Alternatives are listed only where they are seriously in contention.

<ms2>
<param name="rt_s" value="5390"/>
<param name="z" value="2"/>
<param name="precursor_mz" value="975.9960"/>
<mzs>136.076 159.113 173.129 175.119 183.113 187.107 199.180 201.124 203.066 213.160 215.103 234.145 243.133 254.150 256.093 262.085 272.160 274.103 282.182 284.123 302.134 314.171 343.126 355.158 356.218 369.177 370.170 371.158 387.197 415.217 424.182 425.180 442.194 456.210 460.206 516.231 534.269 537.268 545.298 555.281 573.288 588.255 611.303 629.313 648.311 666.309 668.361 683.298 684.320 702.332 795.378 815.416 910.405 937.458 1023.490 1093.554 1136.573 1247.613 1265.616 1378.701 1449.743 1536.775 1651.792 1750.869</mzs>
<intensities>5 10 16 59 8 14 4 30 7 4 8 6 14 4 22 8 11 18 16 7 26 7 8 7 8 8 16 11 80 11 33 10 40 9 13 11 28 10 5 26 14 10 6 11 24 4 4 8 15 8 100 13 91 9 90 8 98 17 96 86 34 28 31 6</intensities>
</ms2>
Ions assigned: 175.12 = y1, 387.20 = y3, 534.27 = y4, 648.31 = y5, 795.38 = y6, 910.41 = y7, 1023.49 = y8, 1136.57 = y9, 1265.62 = y10, 1378.70 = y11, 1449.74 = y12, 1536.78 = y13, 1651.79 = y14, 1750.87 = y15, 201.12 = b2, 415.22 = b4, 573.29 = b6, 815.42 = b8, 370.17 = y3-NH3, 1247.61 = y10-H2O, 183.11 = b2-H2O, 282.18 = b3-H2O, 555.28 = b6-H2O, 668.36 = b7-H2O, 173.13 = a2, 545.30 = a6, 159.11 = internal-SV-CO, 187.11 = internal-SV, 203.07 = internal-DS, 215.10 = internal-VD, 243.13 = internal-LE, 254.15 = internal-SAL-H2O, 256.09 = internal-DSA-H2O, 272.16 = internal-SAL, 274.10 = internal-DSA, 284.12 = internal-SVD-H2O, 302.13 = internal-SVD, 314.17 = internal-ALE, 356.22 = internal-LEL
Leading candidate: ISVDSALELLDFNFPDR, 99%
Mods: none | Formula: C88H135N21O29 | Calculated monoisotopic mass: 1949.9735 Da | Mass error: +2.0 ppm | Intensity explained: 82% | Bond coverage: 14 of 16 | Taxon: Dreissena polymorpha | Precursor neutral mass: 1949.977 Da | Order taken from the database: I1-S2, P15-D16

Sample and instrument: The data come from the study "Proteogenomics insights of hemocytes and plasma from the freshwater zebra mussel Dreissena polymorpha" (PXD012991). Organism: Dreissena polymorpha. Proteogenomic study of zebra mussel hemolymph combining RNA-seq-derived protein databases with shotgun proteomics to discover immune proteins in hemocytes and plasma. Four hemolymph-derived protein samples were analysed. Enzyme: trypsin. Instrument: Q Exactive.